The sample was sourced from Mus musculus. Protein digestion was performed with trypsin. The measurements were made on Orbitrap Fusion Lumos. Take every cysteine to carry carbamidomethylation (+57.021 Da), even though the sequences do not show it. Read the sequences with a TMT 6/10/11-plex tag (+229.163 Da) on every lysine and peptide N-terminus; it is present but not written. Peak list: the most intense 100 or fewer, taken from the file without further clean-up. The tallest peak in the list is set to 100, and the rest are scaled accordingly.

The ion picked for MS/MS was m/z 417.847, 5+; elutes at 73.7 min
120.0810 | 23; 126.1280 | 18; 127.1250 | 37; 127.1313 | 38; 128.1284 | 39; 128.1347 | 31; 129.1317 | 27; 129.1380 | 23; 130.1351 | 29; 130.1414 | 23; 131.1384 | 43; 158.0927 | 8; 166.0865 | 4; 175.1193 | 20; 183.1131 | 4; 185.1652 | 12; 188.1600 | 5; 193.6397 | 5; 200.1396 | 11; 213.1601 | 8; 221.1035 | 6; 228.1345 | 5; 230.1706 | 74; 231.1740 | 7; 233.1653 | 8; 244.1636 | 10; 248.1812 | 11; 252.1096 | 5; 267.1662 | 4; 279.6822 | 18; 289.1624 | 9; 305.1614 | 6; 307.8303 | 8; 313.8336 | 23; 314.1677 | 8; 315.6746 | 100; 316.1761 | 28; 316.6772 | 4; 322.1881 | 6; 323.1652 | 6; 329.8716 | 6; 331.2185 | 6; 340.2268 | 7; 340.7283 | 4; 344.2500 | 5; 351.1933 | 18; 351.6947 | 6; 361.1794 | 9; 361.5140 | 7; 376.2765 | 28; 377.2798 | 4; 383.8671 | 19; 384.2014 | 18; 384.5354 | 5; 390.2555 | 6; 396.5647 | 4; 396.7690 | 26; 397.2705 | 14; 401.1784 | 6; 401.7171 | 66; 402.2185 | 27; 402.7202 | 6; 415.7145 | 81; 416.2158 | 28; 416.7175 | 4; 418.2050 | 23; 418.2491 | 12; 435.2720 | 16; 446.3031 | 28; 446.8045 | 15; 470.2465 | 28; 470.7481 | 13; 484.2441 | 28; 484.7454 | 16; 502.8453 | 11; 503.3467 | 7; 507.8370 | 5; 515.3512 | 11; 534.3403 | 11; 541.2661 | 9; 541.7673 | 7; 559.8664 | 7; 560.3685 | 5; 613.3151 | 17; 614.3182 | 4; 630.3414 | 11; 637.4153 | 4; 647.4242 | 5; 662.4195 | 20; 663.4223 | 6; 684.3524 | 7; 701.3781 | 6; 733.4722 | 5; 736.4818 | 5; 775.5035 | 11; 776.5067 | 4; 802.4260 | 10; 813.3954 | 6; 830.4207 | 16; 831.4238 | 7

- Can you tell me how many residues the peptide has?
  It has 13 residues.

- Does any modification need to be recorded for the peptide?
  No, none.

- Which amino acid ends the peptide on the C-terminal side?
  K, lysine.

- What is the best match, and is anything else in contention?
  REDAEHNLVLFRK, 0.99

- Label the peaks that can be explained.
  120.0810 [immonium F], 126.1280 [reporter], 127.1250 [reporter], 127.1313 [reporter], 128.1284 [reporter], 128.1347 [reporter], 129.1317 [reporter], 129.1380 [reporter], 130.1351 [reporter], 130.1414 [reporter], 131.1384 [reporter], 185.1652 [int(LV-CO)], 193.6397 [b1(2+)], 200.1396 [int(NL-CO)], 213.1601 [int(LV)], 228.1345 [int(NL)], 230.1706 [cleaved tag], 231.1740 [cleaved tag M+1], 252.1096 [int(HN)], 315.6746 [b3(2+)], 316.1761 [b3(2+) M+1], 316.6772 [b3(2+) M+2], 323.1652 [b6(3+)], 340.2268 [y3(2+)], 340.7283 [y3(2+) M+1], 351.1933 [b4(2+)], 351.6947 [b4(2+) M+1], 361.1794 [b7(3+)], 361.5140 [b7(3+) M+1], 376.2765 [y1], 377.2798 [y1 M+1], 396.7690 [y4(2+)], 397.2705 [y4(2+) M+1], 415.7145 [b5(2+)], 416.2158 [b5(2+) M+1], 416.7175 [b5(2+) M+2], 446.3031 [y5(2+)], 446.8045 [y5(2+) M+1], 484.2441 [b6(2+)], 484.7454 [b6(2+) M+1], 502.8453 [y6(2+)], 503.3467 [y6(2+) M+1], 515.3512 [y2-NH3], 541.2661 [b7(2+)], 541.7673 [b7(2+) M+1], 559.8664 [y7(2+)], 560.3685 [y7(2+) M+1], 613.3151 [b3-NH3], 614.3182 [b3-NH3 M+1], 630.3414 [b3], 662.4195 [y3-NH3], 663.4223 [y3-NH3 M+1], 684.3524 [b4-NH3], 701.3781 [b4], 775.5035 [y4-NH3], 776.5067 [y4-NH3 M+1], 802.4260 [a5], 813.3954 [b5-NH3], 830.4207 [b5], 831.4238 [b5 M+1]

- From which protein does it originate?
  Peripherin (Prph, P15331), residues 194 to 206.